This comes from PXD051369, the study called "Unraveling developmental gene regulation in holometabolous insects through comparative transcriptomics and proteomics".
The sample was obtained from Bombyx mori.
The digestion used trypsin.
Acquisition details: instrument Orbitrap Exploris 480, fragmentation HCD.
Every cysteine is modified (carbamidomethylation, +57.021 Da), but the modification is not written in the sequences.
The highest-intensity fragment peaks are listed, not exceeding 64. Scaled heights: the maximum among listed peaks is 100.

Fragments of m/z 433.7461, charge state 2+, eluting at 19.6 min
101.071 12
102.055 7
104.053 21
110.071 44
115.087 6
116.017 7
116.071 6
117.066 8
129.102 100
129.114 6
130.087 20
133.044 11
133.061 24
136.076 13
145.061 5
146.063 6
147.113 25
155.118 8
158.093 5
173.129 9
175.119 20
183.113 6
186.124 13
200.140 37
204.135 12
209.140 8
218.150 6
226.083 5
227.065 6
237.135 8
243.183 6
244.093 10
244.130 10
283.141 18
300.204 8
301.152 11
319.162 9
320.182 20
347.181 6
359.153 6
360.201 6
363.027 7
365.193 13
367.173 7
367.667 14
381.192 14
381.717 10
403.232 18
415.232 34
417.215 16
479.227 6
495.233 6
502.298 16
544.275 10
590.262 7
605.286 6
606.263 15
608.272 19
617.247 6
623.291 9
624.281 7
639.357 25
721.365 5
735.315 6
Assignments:
147.113 → y1 +K
204.135 → y2 +G
403.232 → y4 +AQ
502.298 → y5 +V
639.357 → y6 +H
320.182 → y6++
365.193 → b3 +NIH
129.102 → y1-H2O
130.087 → y1-NH3
186.124 → y2-H2O
347.181 → b3-H2O
200.140 → a2
101.071 → immonium Q
110.071 → immonium H
Candidate sequences:
1) NIHVAQGK (near certain, 99%)
Modifications: none; Formula: C37H63N13O11; Backbone bonds with an ion: 5 of 7; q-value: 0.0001; Order taken from the database: N1-I2, A5-Q6